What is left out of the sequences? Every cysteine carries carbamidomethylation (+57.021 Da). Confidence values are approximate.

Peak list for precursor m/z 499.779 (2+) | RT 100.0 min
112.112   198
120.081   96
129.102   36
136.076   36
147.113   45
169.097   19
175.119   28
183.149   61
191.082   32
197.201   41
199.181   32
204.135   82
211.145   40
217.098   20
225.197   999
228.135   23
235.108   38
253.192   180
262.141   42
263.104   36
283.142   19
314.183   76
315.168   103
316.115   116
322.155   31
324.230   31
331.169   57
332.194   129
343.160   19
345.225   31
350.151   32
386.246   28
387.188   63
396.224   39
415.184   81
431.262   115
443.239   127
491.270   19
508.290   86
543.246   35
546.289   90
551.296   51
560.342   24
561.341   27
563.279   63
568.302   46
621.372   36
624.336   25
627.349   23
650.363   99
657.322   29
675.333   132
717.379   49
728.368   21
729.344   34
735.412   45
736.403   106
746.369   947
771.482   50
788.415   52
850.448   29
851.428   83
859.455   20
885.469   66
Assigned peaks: y1 at 147.11 | y2 at 204.14 | y3 at 332.19 | y4 at 431.26 | y5 at 546.29 | y6 at 675.33 | y7 at 746.37 | y8 at 859.46 | b2 at 253.19 | b3 at 324.23 | b5 at 568.30 | y1-H2O at 129.10 | y3-H2O at 314.18 | y3-NH3 at 315.17 | y6-H2O at 657.32 | y7-NH3 at 729.34 | a1 at 112.11 | a2 at 225.20 | prec-NH3^2 at 491.27 | int(VQ) at 228.14 | int(AED) at 316.12 | int(DVQ) at 343.16 | int(AEDV) at 415.18
Matches: {"(+26)-LIAEDVQGK": 0.55}
Observed mass: 997.543 Da

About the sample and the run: Sampled organism(s): Caenorhabditis elegans. Experimental condition: material: whole body; genotype: wild type; treatment: Escherichia coli OP50 (control); time: 12 h post L4 (young adult); medium: peptone-free medium plates. Digestion was done with trypsin. MS instrument: Orbitrap Fusion Lumos | fragmentation: HCD.